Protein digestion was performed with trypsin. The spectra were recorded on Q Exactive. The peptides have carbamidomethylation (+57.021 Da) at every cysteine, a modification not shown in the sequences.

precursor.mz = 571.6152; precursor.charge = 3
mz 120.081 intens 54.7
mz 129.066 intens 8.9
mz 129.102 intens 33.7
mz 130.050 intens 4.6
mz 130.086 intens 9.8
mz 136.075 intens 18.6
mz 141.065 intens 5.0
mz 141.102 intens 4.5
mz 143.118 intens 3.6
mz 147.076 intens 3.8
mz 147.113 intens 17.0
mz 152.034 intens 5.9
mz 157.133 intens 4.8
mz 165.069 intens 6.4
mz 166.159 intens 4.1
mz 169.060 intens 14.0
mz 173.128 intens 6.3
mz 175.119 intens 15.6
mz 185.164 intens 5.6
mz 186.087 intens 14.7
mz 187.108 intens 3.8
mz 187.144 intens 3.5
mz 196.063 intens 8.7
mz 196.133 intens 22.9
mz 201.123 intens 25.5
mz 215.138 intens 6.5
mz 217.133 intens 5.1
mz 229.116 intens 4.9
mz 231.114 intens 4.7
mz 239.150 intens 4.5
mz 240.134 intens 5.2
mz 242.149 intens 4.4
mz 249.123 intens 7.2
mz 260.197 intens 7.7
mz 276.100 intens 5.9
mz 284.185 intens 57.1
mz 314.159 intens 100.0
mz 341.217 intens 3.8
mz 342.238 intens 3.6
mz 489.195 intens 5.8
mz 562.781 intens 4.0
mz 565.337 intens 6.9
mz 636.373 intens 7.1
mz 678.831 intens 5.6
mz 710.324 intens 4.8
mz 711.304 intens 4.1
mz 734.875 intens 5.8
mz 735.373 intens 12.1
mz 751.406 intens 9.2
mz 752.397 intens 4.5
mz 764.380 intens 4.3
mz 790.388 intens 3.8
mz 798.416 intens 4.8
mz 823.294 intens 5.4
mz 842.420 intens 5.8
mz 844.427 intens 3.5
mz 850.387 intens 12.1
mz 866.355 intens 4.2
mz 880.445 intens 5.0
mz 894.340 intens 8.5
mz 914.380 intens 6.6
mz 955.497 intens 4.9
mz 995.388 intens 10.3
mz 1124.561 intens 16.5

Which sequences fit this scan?
GQM[Oxidation]QKPFEDASFALK
Match confidence: near certain, 99%

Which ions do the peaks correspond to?
120.081 -> Imm-F, 129.102 -> y1-H2O, 147.113 -> y1, 1124.561 -> y10, 186.087 -> b2, 169.060 -> b2-NH3, 130.086 -> y1-NH3, 751.406 -> y7, 260.197 -> y2, 636.373 -> y6, 565.337 -> y5, 489.195 -> int. PFED, 880.445 -> y8, 764.380 -> y13++, 562.781 -> y10++

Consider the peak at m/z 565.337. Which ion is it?
Peak m/z 565.337 -> y5: the last 5 residues (SFALK), charge 1+.

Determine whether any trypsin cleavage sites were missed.
Zero missed sites.